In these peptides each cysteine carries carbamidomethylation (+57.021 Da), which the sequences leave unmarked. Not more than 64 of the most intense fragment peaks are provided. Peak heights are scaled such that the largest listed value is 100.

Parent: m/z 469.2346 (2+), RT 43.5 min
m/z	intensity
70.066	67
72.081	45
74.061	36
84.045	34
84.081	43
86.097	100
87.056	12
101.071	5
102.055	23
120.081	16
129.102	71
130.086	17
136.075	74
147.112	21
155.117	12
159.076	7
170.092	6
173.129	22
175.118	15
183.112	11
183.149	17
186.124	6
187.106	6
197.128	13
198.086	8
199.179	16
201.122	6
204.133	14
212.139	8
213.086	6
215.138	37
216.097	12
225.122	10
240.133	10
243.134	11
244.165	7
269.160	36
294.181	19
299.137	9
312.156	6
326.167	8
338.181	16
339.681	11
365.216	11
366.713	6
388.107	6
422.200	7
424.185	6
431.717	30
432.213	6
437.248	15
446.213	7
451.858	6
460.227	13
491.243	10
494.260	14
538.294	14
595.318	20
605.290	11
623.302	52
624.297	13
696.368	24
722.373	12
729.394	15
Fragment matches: y1 +K at 147.112; y2 +F at 294.181; y3 +A at 365.216; y4 +E at 494.260; y5 +E at 623.302; y5^2 at 312.156; y6 +V at 722.373; b3 +GGT at 216.097; y1-H2O at 129.102; y1-NH3 at 130.086; y5-H2O at 605.290; y8-H2O^2 at 431.717; y8-NH3^2 at 432.213; b3-H2O at 198.086; a2 at 87.056; precursor-H2O^2 at 460.227; V immonium at 72.081; T immonium at 74.061; E-H2O immonium at 84.045; K-NH3 immonium at 84.081; E immonium at 102.055; F immonium at 120.081
Call: GGTVEEAFK
P(correct): 99%
PTMs: none; Molecular formula: C41H64N10O15; Monoisotopic mass: 936.4553 Da; Precursor error: -0.7 ppm; Intensity explained: 42%; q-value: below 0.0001; Protein: Alkanal monooxygenase (BATR1942_14975, A0ABN3ZI04); Position in protein: 22-30; Organism: Bacillus atrophaeus; Observed mass: 936.455 Da; Order taken from the database: G1-T3
Further peaks fit a co-eluting peptide: ELTGTVYR [z=2] - y1 at 175.118; b2 at 243.134; y2 at 338.181; y3 at 437.248; y4 at 538.294; y5 at 595.318; y6 at 696.368

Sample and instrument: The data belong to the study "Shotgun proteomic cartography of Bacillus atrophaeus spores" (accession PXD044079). Taxon: Bacillus atrophaeus ATCC 9372. The sample: strain: ATCC 9372; material: spores; extract: SDS-PAGE single band, trypsin digest. Proteolytic enzyme: trypsin. Instrument of acquisition: Q Exactive HF.